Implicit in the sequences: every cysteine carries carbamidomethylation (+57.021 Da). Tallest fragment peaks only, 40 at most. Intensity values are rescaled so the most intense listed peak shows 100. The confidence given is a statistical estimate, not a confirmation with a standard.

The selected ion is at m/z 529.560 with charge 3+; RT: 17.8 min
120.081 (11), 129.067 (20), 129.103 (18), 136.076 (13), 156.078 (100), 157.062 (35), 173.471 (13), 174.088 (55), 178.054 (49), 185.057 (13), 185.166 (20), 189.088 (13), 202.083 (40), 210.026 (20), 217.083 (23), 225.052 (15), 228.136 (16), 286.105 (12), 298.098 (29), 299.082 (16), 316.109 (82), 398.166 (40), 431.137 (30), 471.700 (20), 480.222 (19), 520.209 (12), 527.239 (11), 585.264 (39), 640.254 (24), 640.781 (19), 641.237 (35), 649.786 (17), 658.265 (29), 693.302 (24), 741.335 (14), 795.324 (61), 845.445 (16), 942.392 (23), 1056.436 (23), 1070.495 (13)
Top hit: NSSEINFHQVDCH
P(correct): 99%
Modifications: only the fixed ones; Cleavages seen: 10 of 12; Observed mass: 1585.658 Da; Specificity: one end was not made by the enzyme; Residues the ladder does not order: N1-S2, Q9-V10
Assigned peaks:
immonium F: 120.081
y1: 156.078
a2: 174.088
b2-NH3: 185.057
internal-SE-CO: 189.088
b2: 202.083
internal-SE: 217.083
internal-IN: 228.136
y2-H2O: 298.098
y2: 316.109
y6^2: 398.166
y3: 431.137
y7^2: 471.700
internal-HQVD: 480.222
y8-NH3^2: 520.209
internal-NFHQ: 527.239
y9^2: 585.264
y5-H2O: 640.254
y10-H2O^2: 640.781
y5-NH3: 641.237
y10^2: 649.786
y5: 658.265
y11^2: 693.302
y6: 795.324
y7: 942.392
y8: 1056.436

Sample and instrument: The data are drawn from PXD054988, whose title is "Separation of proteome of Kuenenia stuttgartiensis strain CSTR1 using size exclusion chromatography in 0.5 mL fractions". organism=Candidatus Kuenenia stuttgartensis. Cell extract of the anammox bacterium Kuenenia stuttgartiensis strain CSTR1 was separated by size exclusion chromatography into 0.5 mL fractions. Each fraction and the crude extract were analysed by shotgun proteomics to map protein elution profiles. French press lysis, SEC (Superdex 200, 100 mM ammonium bicarbonate), GAPDH internal standard, DTT/IAA, trypsin digestion, C18 desalting, nano-LC-MS/MS on Orbitrap Fusion, 60 min gradient. Experimental condition: run type: fraction series; strain: CSTR1; material: cell extract; extract: size exclusion fraction F18 (0.5 mL); fraction: F18. The proteins were cleaved with trypsin. Precursors were fragmented using HCD; instrument: Orbitrap Fusion.